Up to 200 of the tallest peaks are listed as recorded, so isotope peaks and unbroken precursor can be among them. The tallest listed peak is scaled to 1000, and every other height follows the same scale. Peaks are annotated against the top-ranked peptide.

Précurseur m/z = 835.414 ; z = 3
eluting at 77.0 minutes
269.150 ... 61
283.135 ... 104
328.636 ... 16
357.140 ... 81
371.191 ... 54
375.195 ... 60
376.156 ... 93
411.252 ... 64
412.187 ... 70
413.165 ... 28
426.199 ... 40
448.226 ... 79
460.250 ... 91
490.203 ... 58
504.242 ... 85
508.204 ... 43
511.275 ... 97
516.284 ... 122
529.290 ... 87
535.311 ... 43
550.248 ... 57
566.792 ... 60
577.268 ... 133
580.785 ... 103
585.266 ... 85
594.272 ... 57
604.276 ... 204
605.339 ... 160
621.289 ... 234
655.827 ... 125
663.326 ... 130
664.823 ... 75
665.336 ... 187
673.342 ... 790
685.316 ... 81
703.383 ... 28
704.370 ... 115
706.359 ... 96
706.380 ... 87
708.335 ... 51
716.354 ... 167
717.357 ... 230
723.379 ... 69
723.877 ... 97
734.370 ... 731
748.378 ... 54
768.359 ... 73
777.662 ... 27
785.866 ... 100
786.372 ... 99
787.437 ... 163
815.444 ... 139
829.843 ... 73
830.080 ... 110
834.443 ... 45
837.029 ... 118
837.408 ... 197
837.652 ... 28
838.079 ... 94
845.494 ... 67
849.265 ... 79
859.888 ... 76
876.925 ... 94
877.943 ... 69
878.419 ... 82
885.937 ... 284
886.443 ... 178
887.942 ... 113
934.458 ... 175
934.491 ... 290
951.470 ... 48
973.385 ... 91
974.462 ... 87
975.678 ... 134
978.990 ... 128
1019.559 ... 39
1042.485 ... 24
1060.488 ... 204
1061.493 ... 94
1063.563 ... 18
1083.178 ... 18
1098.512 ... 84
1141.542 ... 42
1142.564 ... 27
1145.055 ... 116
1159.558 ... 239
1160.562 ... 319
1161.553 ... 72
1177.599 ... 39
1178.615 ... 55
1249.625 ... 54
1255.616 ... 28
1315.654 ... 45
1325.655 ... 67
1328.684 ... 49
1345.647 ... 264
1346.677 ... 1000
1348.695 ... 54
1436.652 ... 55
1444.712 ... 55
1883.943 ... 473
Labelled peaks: [(787.44, "y(7)"), (934.49, "y(8)"), (1177.60, "y(10)"), (673.34, "y(12)²⁺"), (837.41, "y(15)²⁺"), (885.94, "y(16)²⁺"), (1883.94, "y(17)"), (508.20, "b(5)"), (621.29, "b(6)"), (734.37, "b(7)"), (1060.49, "b(10)"), (1159.56, "b(11)"), (1160.56, "y(10)-NH3"), (580.79, "y(10)-NH3²⁺"), (664.82, "y(12)-NH3²⁺"), (876.93, "y(16)-H2O²⁺"), (490.20, "b(5)-H2O"), (716.35, "b(7)-H2O"), (1042.49, "b(10)-H2O"), (1141.54, "b(11)-H2O"), (706.38, "a(7)"), (426.20, "int. PDNV"), (504.24, "int. NEFL"), (886.44, "y(16)²⁺ M+1"), (1061.49, "b(10) M+1")]
Proposed peptide: AEGSYILPDNVPANEFLNLEGNK, fairly high
Theoretical neutral mass: 2503.2231 Da; Species: Flavobacterium johnsoniae; Neutral mass: 2503.220 Da; Residues whose order the peaks leave open: A1-Y5, D9-N10, P12-A13, N14-E15, L17-K23

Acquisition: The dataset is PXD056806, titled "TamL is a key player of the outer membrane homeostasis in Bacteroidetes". Sample species: Flavobacterium johnsoniae. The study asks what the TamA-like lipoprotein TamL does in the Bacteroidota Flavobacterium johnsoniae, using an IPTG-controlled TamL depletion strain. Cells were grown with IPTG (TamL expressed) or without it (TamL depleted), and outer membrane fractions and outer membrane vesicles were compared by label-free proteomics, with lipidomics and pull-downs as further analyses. Conditions of this sample: medium: CYE medium. The enzyme used for digestion was trypsin. MS used: timsTOF Pro.